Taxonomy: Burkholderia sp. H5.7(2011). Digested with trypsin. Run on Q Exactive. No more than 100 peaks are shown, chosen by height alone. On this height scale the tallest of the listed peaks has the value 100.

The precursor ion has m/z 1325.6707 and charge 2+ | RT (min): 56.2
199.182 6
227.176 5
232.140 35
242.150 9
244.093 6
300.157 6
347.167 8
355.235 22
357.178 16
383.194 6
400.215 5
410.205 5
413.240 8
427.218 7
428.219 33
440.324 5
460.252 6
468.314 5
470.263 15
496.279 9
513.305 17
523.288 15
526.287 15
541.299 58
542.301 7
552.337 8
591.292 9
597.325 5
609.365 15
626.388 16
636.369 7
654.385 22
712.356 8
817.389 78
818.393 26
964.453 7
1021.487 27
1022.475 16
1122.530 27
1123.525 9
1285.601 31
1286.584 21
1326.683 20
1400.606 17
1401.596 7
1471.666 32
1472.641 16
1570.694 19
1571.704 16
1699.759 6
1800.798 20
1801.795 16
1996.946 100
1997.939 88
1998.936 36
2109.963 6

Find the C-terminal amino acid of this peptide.
Arginine (R)

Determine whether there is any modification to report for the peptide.
No modification to report.

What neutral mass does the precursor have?
Result 2649.327 Da; calc: (m/z − 1.00728) × 2.

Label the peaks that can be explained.
232.14 → y2+ +GR
347.17 → y3+ +D
460.25 → y4+ +L
591.29 → y5+ +M
817.39 → y7+ +PE
964.45 → y8+ +F
1021.49 → y9+ +G
1122.53 → y10+ +T
1285.60 → y11+ +Y
1400.61 → y12+ +D
1471.67 → y13+ +A
1570.69 → y14+ +V
1699.76 → y15+ +E
1800.80 → y16+ +T
1996.95 → y18+ +PV
227.18 → b2+ +LL
413.24 → b4+ +AD
541.30 → b6+ +AG
654.39 → b7+ +L
523.29 → b6-H2O+
636.37 → b7-H2O+
199.18 → a2+
513.31 → a6+
626.39 → a7+
242.15 → internal-AGL
244.09 → internal-DAG
300.16 → internal-LAD
357.18 → internal-DAGL
427.22 → internal-PVTE
526.29 → internal-PVTEV
597.33 → internal-PVTEVA
542.30 → b6+ iso1
818.39 → y7+ iso1
1123.53 → y10+ iso1
1571.70 → y14+ iso1
1801.80 → y16+ iso1
1997.94 → y18+ iso1
1998.94 → y18+ iso2

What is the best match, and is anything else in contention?
LLADAGLPVTEVADYTGFPEMLDGR, 0.99